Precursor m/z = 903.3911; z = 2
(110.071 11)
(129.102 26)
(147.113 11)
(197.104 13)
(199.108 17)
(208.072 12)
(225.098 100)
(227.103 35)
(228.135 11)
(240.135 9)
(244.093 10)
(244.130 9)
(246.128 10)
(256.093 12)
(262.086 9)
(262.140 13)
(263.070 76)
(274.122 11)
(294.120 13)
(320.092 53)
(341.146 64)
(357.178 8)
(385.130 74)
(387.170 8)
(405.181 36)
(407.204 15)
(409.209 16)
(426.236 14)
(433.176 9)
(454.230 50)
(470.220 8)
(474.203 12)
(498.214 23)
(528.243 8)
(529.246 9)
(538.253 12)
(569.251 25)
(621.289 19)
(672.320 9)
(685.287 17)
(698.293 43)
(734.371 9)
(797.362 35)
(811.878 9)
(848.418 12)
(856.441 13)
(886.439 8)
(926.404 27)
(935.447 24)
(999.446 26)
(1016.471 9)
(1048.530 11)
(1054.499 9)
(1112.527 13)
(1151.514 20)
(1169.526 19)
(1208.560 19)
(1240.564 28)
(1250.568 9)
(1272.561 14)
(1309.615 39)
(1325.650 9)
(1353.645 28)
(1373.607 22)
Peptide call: M[+15.9949]DGITC[+57.0215]LSNIM[+15.9949]EFDK
Match probability: 0.99
Modified residues: oxidation on M1, carbamidomethylation on C6 and oxidation on M11; Elemental formula: C74H120N18O28S3; Calculated monoisotopic mass: 1804.7682 Da; Precursor error: -0.3 ppm; Explained intensity: 37%; Bonds covered: 11 of 14
Peak labels: 263.07 b2; 320.09 b3; 1309.62 y11-CH4SO; 405.18 a4; 999.45 y8; 129.10 y1-H2O; 935.45 y8-CH4SO; 1373.61 y11; 621.29 y5-CH4SO; 1208.56 y10-CH4SO; 685.29 y5; 409.21 y3; 1272.56 y10; 1112.53 y9; 262.14 y2; 256.09 b3-CH4SO; 538.25 y4; 848.42 y7-CH4SO; 1048.53 y9-CH4SO; 147.11 y1; 433.18 b4; 244.13 y2-H2O; 734.37 y6-CH4SO; 470.22 b5-CH4SO

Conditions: organism=Borreliella burgdorferi. Sample conditions: run type: fraction series; strain: B31-5A4; extract: total proteome, high pH reversed-phase fractionation; fraction: fraction 13.